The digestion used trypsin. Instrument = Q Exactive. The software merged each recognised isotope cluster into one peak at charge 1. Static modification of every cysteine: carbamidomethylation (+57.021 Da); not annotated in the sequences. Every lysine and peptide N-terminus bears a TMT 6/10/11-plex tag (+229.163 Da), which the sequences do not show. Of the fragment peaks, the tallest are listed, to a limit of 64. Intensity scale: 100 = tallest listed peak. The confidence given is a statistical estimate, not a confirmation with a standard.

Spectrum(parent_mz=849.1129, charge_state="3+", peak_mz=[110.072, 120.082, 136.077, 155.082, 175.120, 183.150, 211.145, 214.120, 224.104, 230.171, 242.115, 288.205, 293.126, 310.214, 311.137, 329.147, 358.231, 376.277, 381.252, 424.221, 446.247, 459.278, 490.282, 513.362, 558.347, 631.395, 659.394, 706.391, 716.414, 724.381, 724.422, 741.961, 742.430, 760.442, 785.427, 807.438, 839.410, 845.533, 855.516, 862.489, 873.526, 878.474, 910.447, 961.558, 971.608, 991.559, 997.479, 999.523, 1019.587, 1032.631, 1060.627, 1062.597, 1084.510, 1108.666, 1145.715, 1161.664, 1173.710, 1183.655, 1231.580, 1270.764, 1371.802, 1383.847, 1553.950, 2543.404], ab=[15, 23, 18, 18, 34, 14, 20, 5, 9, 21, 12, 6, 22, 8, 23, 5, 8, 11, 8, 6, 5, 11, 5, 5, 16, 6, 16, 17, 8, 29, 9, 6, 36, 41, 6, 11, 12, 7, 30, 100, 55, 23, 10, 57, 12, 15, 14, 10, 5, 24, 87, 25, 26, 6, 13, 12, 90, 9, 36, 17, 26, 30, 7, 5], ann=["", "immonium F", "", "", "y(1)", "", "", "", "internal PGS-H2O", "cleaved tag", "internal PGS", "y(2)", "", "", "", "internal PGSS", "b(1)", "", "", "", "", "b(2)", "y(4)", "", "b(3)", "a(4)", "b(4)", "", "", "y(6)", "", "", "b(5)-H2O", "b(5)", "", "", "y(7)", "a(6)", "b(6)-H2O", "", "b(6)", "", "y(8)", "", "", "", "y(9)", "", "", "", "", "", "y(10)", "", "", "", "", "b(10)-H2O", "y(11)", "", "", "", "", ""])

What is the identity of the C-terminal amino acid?
Arginine, written R.

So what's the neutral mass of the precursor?
Taking the proton mass 1.00728 off the m/z and then multiplying by 3 gives 2544.317 Da.

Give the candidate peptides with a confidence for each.
QTVTTLPGSSIFSSADSFAMIR (confidence 99%)

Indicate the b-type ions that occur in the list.
b1, b2, b3, b4, b5 and b6.

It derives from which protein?
CoA transferase subunit B (H16_A1332, Q0KBZ9), residues 72 to 93.